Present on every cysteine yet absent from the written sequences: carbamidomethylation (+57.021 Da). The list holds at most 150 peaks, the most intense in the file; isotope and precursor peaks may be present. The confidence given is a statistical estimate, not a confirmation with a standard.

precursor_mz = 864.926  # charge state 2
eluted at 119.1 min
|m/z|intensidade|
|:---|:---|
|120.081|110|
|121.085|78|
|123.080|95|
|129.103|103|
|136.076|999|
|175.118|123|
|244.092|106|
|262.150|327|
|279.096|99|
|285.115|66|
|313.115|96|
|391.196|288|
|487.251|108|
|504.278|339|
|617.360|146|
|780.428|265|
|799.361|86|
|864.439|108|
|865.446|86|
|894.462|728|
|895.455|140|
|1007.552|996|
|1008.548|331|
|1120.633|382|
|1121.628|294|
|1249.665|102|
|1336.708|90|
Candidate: unknown
Observed mass: 1727.837 Da

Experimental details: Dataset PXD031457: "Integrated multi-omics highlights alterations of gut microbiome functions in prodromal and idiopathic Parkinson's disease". Conditions of this sample: organism: human gut metagenome; material: feces; clinical group: idiopathic REM sleep behaviour disorder. Digested with trypsin. Acquisition was done on Q Exactive HF.